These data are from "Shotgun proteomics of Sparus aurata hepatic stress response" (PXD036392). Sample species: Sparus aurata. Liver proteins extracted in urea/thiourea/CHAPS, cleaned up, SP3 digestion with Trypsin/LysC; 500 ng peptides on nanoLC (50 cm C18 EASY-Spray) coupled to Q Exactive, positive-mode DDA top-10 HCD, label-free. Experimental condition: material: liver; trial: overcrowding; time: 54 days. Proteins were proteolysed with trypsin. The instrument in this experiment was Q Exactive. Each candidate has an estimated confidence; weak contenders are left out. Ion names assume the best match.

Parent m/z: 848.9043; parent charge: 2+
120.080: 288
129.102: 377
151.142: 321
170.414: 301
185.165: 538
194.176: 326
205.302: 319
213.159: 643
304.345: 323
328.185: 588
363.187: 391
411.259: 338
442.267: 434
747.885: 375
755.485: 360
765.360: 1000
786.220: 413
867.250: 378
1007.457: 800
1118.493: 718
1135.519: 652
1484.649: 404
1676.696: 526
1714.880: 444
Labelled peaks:
765.360 y7+
1007.457 y9+
1118.493 y10-NH3+
1135.519 y10+
213.159 b2+
328.185 b3+
185.165 a2+
1484.649 y13+
363.187 y3+
129.102 y1-H2O+
120.080 Imm-F
Proposed sequence: VLDSFQNQSSLDSEK
Assignment confidence: 90%
Mods: none; Explained intensity: 57%; Backbone bonds with an ion: 6 of 14; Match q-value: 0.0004; Order taken from the database: V1-L2, S4-F5, N7-Q8, S9-D12, S13-K15